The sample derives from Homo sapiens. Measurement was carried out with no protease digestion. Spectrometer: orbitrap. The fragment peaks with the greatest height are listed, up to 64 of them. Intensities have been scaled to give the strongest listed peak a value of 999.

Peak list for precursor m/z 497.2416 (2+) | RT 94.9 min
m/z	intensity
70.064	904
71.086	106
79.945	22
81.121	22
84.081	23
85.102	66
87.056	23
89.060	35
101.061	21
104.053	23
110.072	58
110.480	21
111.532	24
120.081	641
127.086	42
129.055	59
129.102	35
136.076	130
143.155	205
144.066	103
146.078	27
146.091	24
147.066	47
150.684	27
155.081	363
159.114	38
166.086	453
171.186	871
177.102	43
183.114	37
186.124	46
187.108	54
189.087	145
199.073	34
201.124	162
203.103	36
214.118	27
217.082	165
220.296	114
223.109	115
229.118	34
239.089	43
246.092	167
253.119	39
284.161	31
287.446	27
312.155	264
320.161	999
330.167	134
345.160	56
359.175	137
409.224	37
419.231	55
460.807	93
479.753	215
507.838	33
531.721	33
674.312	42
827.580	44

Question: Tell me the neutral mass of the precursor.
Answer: By the relation M = (m/z − 1.00728) × 2, M is 992.469 Da.

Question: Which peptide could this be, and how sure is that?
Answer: DTIMNVPGF
How sure: secure

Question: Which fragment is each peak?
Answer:
ion	m/z
Imm-P	70.064
Imm-N	87.056
Imm-M	104.053
Imm-F	120.081
int. PG-CO	127.086
int. PG	155.081
y1	166.086
int. NV-CO	186.124
a2	189.087
b2-H2O	199.073
int. NV	214.118
b2	217.082
y2	223.109
int. MN	246.092
b3-H2O	312.155
y3	320.161
b3	330.167
int. MNV	345.160
int. IMN	359.175
y4	419.231